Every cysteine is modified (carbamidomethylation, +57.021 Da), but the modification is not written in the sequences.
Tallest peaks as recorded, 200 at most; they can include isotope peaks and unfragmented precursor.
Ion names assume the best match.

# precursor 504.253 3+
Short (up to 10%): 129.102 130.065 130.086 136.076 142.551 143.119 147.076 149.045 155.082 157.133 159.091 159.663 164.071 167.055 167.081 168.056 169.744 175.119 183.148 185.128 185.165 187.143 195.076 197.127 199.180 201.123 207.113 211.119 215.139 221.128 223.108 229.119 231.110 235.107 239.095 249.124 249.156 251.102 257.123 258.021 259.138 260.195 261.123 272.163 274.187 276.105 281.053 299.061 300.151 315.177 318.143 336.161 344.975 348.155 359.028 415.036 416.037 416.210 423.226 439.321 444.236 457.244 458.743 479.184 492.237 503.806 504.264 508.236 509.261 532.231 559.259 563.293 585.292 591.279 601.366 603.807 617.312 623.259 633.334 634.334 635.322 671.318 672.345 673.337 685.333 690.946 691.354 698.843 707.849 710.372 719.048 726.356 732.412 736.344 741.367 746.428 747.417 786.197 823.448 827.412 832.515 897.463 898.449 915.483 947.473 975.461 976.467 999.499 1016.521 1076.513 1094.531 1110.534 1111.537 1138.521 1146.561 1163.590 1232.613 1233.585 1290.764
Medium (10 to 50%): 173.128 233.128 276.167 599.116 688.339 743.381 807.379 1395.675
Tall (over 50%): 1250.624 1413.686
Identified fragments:
* 136.076 = immonium Y
* 159.091 = immonium W
* 175.119 = y1+
* 207.113 = int SF-CO
* 221.128 = int FT-CO
* 223.108 = int YS-CO
* 231.110 = int FT-H2O
* 233.128 = a2+
* 235.107 = int SF
* 249.124 = int FT
* 251.102 = int YS
* 259.138 = y2-NH3+
* 261.123 = b2+
* 276.167 = y2+
* 336.161 = y5-NH3++
* 348.155 = b3+
* 671.318 = y5-NH3+
* 688.339 = y5+
* 827.412 = y6-NH3+
* 897.463 = y7-H2O+
* 898.449 = y7-NH3+
* 915.483 = y7+
* 999.499 = y8-NH3+
* 1016.521 = y8+
* 1146.561 = y9-NH3+
* 1163.590 = y9+
* 1232.613 = y10-H2O+
* 1233.585 = y10-NH3+
* 1250.624 = y10+
* 1395.675 = y11-H2O+
* 1413.686 = y11+
Possible peptides:
#1 PYSFTARPWETR [secure, 99%]
Modified residues: none | Formula: C70H99N19O19 | Calculated monoisotopic mass: 1509.7365 Da | Matched intensity: 59% | Bond coverage: 8 of 11 | Measured neutral mass: 1509.737 Da | Order not shown by the fragments: A6-R7, P8-E10

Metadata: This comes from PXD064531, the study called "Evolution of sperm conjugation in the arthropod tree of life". Sample conditions: organism: Cuerna striata; material: spermatostyles (pooled from several males); extract: SDS-PAGE gel slice, in-gel tryptic digest; fraction: gel slice 3. Proteolysis: trypsin. MS used: Orbitrap Fusion Lumos.